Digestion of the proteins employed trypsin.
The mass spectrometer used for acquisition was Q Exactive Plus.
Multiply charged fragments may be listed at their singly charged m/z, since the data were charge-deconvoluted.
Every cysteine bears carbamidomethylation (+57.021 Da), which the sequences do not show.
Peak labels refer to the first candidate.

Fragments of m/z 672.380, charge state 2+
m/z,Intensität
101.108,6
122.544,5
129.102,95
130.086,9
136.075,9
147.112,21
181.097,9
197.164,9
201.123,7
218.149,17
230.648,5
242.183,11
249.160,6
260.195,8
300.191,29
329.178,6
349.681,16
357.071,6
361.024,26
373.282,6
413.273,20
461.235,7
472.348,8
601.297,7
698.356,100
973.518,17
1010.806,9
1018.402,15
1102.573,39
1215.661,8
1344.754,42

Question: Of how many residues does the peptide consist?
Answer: It has 12 residues.

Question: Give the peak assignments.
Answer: 147.11 -> y1 +K; 218.15 -> y2 +A; 461.24 -> y4 +NE; 973.52 -> y9; 1102.57 -> y10 +E; 1215.66 -> y11 +L; 242.18 -> b2 +KL; 329.18 -> b6^2; 129.10 -> y1-H2O; 130.09 -> y1-NH3; 201.12 -> y2-NH3; 101.11 -> a1

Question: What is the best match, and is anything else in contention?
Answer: KLEATNLLNEAK [very strong, 99%]

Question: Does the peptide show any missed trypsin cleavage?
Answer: 1 (after K1).

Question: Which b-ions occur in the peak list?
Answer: b2 and b6.